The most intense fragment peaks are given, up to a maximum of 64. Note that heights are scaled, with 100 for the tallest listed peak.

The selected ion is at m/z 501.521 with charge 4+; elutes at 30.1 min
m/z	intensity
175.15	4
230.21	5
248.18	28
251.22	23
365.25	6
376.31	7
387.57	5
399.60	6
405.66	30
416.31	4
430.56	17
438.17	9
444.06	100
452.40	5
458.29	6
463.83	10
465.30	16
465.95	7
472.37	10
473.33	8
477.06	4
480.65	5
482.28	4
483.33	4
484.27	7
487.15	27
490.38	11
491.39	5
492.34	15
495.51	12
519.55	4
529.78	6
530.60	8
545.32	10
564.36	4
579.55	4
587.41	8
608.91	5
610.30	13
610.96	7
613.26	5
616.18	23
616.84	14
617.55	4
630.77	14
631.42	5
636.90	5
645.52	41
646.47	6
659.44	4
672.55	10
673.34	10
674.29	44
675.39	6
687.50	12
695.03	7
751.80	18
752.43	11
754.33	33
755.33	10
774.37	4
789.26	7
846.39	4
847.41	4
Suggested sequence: [TMT6plex]-WEEDRDTVIEGLRR (0.99)
Chemical formula: C83[13C]4H140N25[15N]O28
Monoisotopic mass: 2002.0435 Da
Cleavages seen: 10 of 13
Source protein: 1-acyl-sn-glycerol-3-phosphate acyltransferase gamma (Agpat3, Q9D517)
Protein positions: 148-161
Fragment annotation:
175.15	4	y1
230.21	5	n/a
248.18	28	n/a
251.22	23	y4++
365.25	6	n/a
376.31	7	n/a
387.57	5	n/a
399.60	6	n/a
405.66	30	y10+++
416.31	4	b1
430.56	17	n/a
438.17	9	n/a
444.06	100	y3 or y11+++
452.40	5	n/a
458.29	6	n/a
463.83	10	n/a
465.30	16	n/a
465.95	7	n/a
472.37	10	y8++
473.33	8	n/a
477.06	4	n/a
480.65	5	n/a
482.28	4	n/a
483.33	4	n/a
484.27	7	y4-NH3
487.15	27	y12+++
490.38	11	n/a
491.39	5	n/a
492.34	15	n/a
495.51	12	n/a
519.55	4	n/a
529.78	6	y9++
530.60	8	n/a
545.32	10	b2
564.36	4	n/a
579.55	4	n/a
587.41	8	n/a
608.91	5	n/a
610.30	13	n/a
610.96	7	n/a
613.26	5	n/a
616.18	23	n/a
616.84	14	n/a
617.55	4	n/a
630.77	14	b8++
631.42	5	n/a
636.90	5	n/a
645.52	41	n/a
646.47	6	n/a
659.44	4	n/a
672.55	10	n/a
673.34	10	n/a
674.29	44	b3
675.39	6	b3 13C
687.50	12	b9++
695.03	7	n/a
751.80	18	b10++
752.43	11	n/a
754.33	33	n/a
755.33	10	n/a
774.37	4	n/a
789.26	7	b4
846.39	4	n/a
847.41	4	n/a

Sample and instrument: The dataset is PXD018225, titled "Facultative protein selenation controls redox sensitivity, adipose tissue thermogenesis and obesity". The sample under study is from Mus musculus. The protease here was trypsin. Instrument = LTQ Orbitrap Velos; fragmentation = CID. MS2 resolution: low (0.5 m/z tolerance).